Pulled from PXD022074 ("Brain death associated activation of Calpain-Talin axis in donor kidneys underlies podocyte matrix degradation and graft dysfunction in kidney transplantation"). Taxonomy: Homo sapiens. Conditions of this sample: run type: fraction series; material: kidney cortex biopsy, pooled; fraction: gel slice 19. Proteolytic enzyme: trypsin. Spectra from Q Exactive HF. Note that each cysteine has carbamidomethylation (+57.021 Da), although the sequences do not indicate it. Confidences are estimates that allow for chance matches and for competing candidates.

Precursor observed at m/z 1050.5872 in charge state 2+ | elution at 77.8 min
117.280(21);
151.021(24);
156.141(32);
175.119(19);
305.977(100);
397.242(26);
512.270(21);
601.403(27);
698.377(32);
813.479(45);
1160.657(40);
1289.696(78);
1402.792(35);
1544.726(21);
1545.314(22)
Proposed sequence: (+26)-EKLDSVIEFSIPDSLLIR
Confidence in the match: about even, 40%
Lower-ranked matches: none
Ions assigned:
| m/z | ion |
|---|---|
| 175.119 | y1+ |
| 397.242 | b3+ |
| 512.270 | b4+ |
| 601.403 | y5+ |
| 698.377 | b6+ |
| 813.479 | y7+ |
| 1160.657 | y10+ |
| 1289.696 | y11+ |
| 1402.792 | y12+ |